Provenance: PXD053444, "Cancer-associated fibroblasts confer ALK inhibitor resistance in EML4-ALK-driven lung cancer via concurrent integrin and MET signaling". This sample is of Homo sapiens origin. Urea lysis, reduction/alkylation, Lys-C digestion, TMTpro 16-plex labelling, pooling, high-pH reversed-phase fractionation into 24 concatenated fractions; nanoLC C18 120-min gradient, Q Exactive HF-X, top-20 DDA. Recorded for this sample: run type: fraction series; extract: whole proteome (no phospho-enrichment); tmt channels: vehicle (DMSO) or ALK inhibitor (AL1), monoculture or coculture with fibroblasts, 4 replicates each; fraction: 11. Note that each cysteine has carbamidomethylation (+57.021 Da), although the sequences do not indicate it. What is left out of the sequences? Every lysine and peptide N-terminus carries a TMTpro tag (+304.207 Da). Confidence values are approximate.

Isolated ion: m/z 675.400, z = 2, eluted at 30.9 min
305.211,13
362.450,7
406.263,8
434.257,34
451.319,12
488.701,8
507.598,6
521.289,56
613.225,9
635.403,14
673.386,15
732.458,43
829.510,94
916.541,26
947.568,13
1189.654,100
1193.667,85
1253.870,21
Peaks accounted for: y5 829.510, b2 521.289, y4 732.458, b1 434.257, y6 916.541, y3 635.403, y1 451.319, a1 406.263
Possible identities:
1. ESPPPSK: 99%
Monoisotopic mass: 1348.7848 Da; Matched intensity: 51%; Bond coverage: 5 of 6; From protein: Leupaxin (LPXN, O60711); Position in protein: 80-86; Protein's organism: Homo sapiens; Neutral mass: 1348.785 Da